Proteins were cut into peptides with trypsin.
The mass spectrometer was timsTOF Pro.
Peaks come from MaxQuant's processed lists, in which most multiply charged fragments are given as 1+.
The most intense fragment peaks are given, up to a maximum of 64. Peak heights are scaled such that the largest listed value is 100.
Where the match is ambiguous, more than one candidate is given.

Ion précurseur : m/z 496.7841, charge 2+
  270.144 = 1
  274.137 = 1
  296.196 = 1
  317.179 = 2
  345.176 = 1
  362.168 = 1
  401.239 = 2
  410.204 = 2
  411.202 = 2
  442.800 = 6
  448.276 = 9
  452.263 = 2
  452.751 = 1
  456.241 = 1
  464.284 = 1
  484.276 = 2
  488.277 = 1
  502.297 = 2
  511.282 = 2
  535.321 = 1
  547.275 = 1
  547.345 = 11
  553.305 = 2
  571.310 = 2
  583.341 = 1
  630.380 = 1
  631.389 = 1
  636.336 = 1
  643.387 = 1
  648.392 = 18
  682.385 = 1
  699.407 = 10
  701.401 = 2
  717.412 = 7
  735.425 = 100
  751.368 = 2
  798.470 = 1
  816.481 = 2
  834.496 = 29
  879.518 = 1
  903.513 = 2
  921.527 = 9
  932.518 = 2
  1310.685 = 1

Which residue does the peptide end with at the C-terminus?
The residue is lysine (K).

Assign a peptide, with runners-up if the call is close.
ASVSSISLTK [99%]

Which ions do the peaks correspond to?
y4 448.276, y6 648.392, y7 735.425, y8 834.496, y9 921.527, b4 345.176, y6-H2O 630.380, y7-H2O 717.412, y8-H2O 816.481, y9-H2O 903.513, y9-H2O²⁺ 452.263, y9-NH3²⁺ 452.751, precursor-NH3²⁺ 488.277, internal SVS 274.137, internal SISL 401.239

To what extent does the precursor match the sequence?
Referenced to the computed m/z of 496.7848, the error is -1.3 ppm.